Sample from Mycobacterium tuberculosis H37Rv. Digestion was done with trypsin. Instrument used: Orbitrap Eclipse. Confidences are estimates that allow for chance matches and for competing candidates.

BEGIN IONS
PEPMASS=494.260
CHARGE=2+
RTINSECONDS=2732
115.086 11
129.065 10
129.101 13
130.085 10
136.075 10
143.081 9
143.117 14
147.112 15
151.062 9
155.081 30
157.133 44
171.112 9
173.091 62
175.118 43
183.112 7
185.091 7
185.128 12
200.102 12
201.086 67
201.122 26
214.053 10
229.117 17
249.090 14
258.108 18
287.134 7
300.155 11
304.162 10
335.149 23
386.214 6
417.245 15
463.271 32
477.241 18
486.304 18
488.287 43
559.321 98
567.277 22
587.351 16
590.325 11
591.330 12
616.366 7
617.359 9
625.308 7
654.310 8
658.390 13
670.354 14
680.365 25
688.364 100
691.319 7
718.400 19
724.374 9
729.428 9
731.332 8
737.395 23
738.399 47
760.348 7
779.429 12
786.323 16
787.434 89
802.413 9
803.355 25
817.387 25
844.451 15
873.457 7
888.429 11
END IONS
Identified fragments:
175.118 y1
304.162 y2
417.245 y3
488.287 y4
559.321 y5
688.364 y6
787.434 y7
201.086 b2
300.155 b3
287.134 y2-NH3
670.354 y6-H2O
173.091 a2
115.086 internal AA-CO
143.081 internal AA
157.133 internal AL-CO
185.128 internal AL
201.122 internal EV-CO
229.117 internal EV
Best candidate: AEVEAALER, confident
Mods: none; Monoisotopic mass: 986.5033 Da; Explained intensity: 51%; From protein: Acetyltransferase (Rv3916c, O53594); Protein's organism: Mycobacterium tuberculosis; Residues whose order the peaks leave open: A1-E2